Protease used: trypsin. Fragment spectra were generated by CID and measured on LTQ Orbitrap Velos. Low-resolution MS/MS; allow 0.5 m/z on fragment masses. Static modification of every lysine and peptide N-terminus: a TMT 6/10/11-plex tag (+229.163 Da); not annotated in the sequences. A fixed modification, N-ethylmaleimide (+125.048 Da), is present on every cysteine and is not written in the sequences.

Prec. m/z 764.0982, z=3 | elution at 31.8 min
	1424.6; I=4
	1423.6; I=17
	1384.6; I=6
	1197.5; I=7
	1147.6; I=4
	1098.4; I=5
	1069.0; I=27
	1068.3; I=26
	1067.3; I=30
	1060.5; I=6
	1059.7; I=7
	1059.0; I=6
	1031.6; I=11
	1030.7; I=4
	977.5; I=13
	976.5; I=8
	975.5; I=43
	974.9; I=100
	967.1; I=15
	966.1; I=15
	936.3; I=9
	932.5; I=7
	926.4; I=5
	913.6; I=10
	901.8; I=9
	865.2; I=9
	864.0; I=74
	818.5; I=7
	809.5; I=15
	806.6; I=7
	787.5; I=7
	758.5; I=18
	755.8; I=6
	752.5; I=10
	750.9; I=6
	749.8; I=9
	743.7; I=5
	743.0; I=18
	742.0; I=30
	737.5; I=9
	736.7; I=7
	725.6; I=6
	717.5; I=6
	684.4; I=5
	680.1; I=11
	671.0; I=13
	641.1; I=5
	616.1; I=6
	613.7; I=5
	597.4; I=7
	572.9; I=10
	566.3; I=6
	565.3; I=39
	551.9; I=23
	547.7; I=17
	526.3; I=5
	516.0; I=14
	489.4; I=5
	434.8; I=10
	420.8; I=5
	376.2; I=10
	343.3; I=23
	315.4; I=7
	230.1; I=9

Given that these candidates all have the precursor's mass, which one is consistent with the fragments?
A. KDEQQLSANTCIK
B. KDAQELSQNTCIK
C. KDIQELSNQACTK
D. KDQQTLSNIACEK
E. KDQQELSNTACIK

Choice B, KDAQELSQNTCIK. Count of matched b and y ions: 9 for A, 14 for B, 1 for C, 6 for D and 5 for E.

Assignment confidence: high, 99%
Identified fragments:
  376.2 y1
  489.4 y2
  516.0 b5^2+
  565.3 y7-18^2+
  616.1 b7^2+
  671.0 b8-18^2+
  680.1 b8^2+
  684.4 b2-18
  717.5 y3
  758.5 parent-18^3+
  787.5 b10^2+
  818.5 y4
  901.8 b11^2+ or b4
  932.5 y5
  1030.7 b5
  1147.6 y7